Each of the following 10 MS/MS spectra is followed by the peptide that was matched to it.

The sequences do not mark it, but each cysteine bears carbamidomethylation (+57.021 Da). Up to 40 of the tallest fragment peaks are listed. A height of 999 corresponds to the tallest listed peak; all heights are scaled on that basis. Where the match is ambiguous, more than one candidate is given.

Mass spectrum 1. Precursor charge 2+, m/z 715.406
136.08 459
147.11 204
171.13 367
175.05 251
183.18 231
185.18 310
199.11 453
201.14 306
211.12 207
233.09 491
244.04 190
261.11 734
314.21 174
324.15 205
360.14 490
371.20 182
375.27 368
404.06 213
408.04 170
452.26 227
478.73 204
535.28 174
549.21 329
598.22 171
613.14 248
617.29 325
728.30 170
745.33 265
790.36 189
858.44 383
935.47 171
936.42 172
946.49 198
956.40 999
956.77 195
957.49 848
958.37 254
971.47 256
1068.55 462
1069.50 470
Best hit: VVYPLLQQNLDK, 99%
Backbone bonds with an ion: 8 of 11
Peak identities:
136.08: imm(Y)
147.11: y_1
171.13: a_2
199.11: b_2
244.04: y_2-H2O
375.27: y_3
535.28: y_9(2+)
617.29: y_5
728.30: y_6-NH3
745.33: y_6
858.44: y_7
971.47: y_8
1068.55: y_9

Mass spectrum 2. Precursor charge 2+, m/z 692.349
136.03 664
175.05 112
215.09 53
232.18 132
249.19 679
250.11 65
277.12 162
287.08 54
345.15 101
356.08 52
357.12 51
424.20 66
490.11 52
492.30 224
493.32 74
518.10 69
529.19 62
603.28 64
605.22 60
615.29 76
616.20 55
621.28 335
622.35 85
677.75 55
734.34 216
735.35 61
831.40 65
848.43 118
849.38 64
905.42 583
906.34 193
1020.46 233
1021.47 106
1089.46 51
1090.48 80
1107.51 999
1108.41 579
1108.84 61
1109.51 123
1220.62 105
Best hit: YLSDGNIEFLGR, 99%
Backbone bonds with an ion: 11 of 11
Peak identities:
175.05: y_1
215.09: y_2-NH3
232.18: y_2
249.19: a_2
277.12: b_2
345.15: y_3
492.30: y_4
493.32: y_4 iso1
518.10: b_5-H2O
603.28: y_5-H2O
621.28: y_5
622.35: y_5 iso1
734.34: y_6
831.40: y_7-NH3
848.43: y_7
849.38: y_7 iso1
905.42: y_8
906.34: y_8 iso1
1020.46: y_9
1089.46: y_10-H2O
1090.48: y_10-NH3
1107.51: y_10
1108.41: y_10 iso1
1220.62: y_11

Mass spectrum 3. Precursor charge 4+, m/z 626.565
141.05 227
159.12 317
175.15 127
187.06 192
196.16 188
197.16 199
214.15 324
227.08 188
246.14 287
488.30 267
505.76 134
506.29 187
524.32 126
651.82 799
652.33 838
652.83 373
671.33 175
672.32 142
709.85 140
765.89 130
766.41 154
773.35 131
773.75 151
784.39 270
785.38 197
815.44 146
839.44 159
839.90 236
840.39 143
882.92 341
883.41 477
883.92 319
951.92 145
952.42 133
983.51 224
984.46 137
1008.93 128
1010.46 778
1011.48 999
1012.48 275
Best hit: GEGIMNHSFLDYRPLIGDIEAR, 99%
Backbone bonds with an ion: 12 of 21
Peak identities:
159.12: a_2
175.15: y_1
187.06: b_2
246.14: y_2
488.30: y_4
652.33: y_11(2+)
709.85: y_12(2+)
766.41: y_13(2+)
773.35: y_7
839.90: y_14(2+)
883.41: y_15(2+)
951.92: y_16(2+)
983.51: y_9
984.46: y_9 iso1
1008.93: b_18(2+) or y_17(2+)

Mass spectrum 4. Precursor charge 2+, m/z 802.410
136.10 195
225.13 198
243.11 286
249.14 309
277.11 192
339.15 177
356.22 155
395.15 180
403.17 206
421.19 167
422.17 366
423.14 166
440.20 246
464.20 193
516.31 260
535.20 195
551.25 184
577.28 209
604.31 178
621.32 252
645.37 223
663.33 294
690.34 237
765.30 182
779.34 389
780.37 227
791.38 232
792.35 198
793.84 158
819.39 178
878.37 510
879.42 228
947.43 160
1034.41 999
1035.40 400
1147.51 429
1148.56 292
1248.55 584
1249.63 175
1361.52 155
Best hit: QNLTISQEILCER, 99%
Backbone bonds with an ion: 9 of 12
Peak identities:
225.13: b_2-H2O
243.11: b_2
339.15: b_3-NH3
356.22: b_3
440.20: b_4-NH3
464.20: y_3
577.28: y_4
690.34: y_5
819.39: y_6
947.43: y_7
1034.41: y_8
1035.40: y_8 iso1
1147.51: y_9
1148.56: y_9 iso1
1248.55: y_10
1249.63: y_10 iso1
1361.52: y_11

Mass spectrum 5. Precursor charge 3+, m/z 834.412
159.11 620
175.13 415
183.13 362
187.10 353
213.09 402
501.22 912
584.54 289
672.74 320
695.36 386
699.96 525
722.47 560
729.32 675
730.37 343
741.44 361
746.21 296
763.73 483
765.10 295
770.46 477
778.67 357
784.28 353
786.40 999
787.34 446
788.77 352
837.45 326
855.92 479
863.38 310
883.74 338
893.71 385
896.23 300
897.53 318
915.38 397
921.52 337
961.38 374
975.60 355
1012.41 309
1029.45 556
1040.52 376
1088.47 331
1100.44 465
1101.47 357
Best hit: VLGM[Oxidation]VDGCLLIVDANEGPMPQTR, 90%
Backbone bonds with an ion: 9 of 22
Peak identities:
175.13: y_1
213.09: b_2
501.22: y_4
729.32: y_6
730.37: y_6 iso1
786.40: y_7
787.34: y_7 iso1
915.38: y_8
961.38: b_9
1029.45: y_9
1040.52: b_20-H2O(2+)
1100.44: y_10
1101.47: y_10 iso1

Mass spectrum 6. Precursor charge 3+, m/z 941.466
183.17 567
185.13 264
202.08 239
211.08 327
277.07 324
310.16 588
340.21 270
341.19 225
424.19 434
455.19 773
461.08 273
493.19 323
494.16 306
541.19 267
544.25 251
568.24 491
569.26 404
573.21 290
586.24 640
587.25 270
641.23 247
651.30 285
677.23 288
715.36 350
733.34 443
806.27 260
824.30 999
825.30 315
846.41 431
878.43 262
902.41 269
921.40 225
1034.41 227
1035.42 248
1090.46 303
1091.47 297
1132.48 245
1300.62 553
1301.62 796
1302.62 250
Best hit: AIM[Oxidation]ETDFPIVNSSTPLEDIFYLYK, 99%
Backbone bonds with an ion: 12 of 23
Peak identities:
185.13: b_2
310.16: y_2
461.08: b_4
544.25: b_5-H2O
568.24: y_4-H2O
586.24: y_4
587.25: y_4 iso1
651.30: y_10(2+)
677.23: b_6
715.36: y_5-H2O
733.34: y_5
806.27: b_7-H2O
824.30: b_7
825.30: b_7 iso1
846.41: y_6
921.40: b_8
1034.41: b_9
1090.46: y_8
1300.62: y_10

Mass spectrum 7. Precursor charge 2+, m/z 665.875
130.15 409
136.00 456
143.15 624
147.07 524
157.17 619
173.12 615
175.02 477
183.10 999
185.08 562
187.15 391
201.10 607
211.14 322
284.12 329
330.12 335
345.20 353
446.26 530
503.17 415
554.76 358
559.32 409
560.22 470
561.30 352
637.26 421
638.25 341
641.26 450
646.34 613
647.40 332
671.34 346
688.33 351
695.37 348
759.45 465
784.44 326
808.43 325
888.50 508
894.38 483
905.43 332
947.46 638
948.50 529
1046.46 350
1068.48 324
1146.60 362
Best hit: IAEEELSITVVK, 99%
Backbone bonds with an ion: 8 of 11
Peak identities:
147.07: y_1
157.17: a_2
185.08: b_2
345.20: y_3
446.26: y_4
559.32: y_5
646.34: y_6
647.40: y_6 iso1
759.45: y_7
888.50: y_8
1146.60: y_10

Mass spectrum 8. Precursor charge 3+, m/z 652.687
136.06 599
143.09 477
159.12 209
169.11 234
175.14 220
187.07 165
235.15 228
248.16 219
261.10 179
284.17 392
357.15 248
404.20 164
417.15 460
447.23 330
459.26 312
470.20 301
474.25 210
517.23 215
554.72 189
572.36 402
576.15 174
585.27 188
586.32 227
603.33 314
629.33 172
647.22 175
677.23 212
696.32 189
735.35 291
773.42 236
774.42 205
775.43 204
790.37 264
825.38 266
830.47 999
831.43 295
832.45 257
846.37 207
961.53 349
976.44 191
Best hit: GIPVSLNGQEMGGIELITK, 90%
Backbone bonds with an ion: 7 of 18
Peak identities:
143.09: a_2
248.16: y_2
284.17: b_6(2+)
474.25: y_4
554.72: b_11-H2O(2+)
585.27: y_5-H2O
586.32: y_5-NH3
603.33: y_5
629.33: y_12-H2O(2+)
677.23: b_14(2+)
773.42: y_7
830.47: y_8
831.43: y_8 iso1
961.53: y_9

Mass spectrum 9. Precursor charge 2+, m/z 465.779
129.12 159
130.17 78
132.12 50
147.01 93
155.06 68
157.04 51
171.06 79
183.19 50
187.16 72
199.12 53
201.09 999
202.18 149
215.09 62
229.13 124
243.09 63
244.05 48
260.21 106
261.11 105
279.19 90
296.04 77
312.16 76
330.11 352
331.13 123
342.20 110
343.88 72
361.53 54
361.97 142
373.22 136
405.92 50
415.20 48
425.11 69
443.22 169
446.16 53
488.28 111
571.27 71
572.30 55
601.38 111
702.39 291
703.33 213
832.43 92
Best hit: DLTIDILK, 99%
Backbone bonds with an ion: 6 of 7
Peak identities:
129.12: y_1-H2O
147.01: y_1
201.09: a_2
229.13: b_2
243.09: y_2-NH3
260.21: y_2
312.16: b_3-H2O
330.11: b_3
373.22: y_3
415.20: a_4
443.22: b_4
488.28: y_4
601.38: y_5
702.39: y_6

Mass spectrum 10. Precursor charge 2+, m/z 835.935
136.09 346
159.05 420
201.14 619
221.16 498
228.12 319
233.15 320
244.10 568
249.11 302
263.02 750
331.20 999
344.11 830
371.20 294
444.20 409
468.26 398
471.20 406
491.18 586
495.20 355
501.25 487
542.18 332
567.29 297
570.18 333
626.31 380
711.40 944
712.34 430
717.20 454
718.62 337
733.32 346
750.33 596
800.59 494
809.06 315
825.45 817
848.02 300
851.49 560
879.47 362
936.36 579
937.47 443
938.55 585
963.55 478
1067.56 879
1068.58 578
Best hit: DLDM[Oxidation]IEINPLGISPK, 99%
Backbone bonds with an ion: 10 of 14
Peak identities:
201.14: a_2
244.10: y_2
331.20: y_3
344.11: b_3
444.20: y_4
491.18: b_4
501.25: y_5
711.40: y_7
712.34: y_7 iso1
733.32: b_6
825.45: y_8
938.55: y_9
1067.56: y_10
1068.58: y_10 iso1

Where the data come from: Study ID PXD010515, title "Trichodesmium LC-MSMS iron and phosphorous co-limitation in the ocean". Source species: Trichodesmium erythraeum IMS101. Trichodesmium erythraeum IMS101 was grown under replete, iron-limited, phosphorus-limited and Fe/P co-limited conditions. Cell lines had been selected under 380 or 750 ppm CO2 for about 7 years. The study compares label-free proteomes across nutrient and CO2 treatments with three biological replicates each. Experimental condition: strain: IMS101. Proteolytic enzyme: trypsin. What were the spectra measured on? Orbitrap Fusion. Fragment masses are of low resolution, good to about 0.5 m/z.